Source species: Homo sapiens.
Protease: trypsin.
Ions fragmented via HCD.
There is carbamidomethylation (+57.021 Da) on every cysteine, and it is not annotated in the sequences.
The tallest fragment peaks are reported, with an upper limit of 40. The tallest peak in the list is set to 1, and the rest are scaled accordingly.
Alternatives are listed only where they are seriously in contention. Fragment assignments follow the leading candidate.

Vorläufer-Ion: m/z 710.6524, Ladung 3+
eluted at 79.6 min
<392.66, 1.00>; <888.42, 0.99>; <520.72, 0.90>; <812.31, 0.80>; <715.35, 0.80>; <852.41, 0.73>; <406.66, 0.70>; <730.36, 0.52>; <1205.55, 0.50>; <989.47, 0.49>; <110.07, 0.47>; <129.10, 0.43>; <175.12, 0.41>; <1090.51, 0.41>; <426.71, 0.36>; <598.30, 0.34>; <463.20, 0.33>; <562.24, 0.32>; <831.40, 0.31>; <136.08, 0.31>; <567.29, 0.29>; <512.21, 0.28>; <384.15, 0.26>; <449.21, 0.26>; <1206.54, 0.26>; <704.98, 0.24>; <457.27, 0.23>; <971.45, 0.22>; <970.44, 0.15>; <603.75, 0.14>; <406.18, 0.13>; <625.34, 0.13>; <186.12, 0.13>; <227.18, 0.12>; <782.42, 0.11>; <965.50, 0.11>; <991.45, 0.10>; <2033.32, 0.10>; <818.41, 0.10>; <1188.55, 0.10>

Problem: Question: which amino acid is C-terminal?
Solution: Arginine, i.e. R.

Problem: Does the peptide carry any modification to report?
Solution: Modifications to report: none.

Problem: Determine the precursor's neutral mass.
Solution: 2128.935 Da, i.e. (m/z − 1.00728) × 3.

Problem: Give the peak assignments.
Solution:
175.12 y1
567.29 y4
730.36 y5
831.40 y6
888.42 y7
989.47 y8
1090.51 y9
1205.55 y10
812.31 b6
406.66 b6 2+
463.20 b7 2+
520.72 b8 2+
512.21 b8-NH3 2+
562.24 b9-H2O 2+
704.98 parent-NH3 3+
110.07 Imm-H
136.08 Imm-Y

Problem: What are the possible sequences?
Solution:
1) NDERCHLDTTGTYTQYR	confident

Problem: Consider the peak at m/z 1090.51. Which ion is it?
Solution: The ion y9 gives the peak at m/z 1090.51; it corresponds to the last 9 residues (TTGTYTQYR), charge 1+.

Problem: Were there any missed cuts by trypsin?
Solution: Yes, 1; the enzyme did not cut after R4.

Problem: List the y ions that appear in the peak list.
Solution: y1, y4, y5, y6, y7, y8, y9 and y10.